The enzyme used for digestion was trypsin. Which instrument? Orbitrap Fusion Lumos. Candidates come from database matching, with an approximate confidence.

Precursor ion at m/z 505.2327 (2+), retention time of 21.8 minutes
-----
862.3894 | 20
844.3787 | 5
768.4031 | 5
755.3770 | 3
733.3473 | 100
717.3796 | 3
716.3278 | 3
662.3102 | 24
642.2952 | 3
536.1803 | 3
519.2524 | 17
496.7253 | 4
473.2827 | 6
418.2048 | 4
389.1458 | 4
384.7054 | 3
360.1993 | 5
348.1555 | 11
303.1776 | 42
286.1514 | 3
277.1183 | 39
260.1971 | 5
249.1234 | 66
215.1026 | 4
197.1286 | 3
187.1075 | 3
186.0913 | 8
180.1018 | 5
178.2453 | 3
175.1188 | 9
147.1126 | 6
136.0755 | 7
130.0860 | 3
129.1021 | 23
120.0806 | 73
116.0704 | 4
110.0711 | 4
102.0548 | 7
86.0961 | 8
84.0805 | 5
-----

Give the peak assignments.
175.12 y1 | 303.18 y2 | 418.20 y3 | 519.25 y4 | 662.31 y5 | 733.35 y6 | 862.39 y7 | 277.12 b2 | 348.16 b3 | 286.15 y2-NH3 | 716.33 y6-NH3 | 844.38 y7-H2O | 249.12 a2 | 187.11 int. AE(+14.02)-CO | 215.10 int. AE(+14.02) | 102.05 immonium E | 120.08 immonium F

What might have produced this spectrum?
{"FEAE(+14.02)TDQR": 0.90}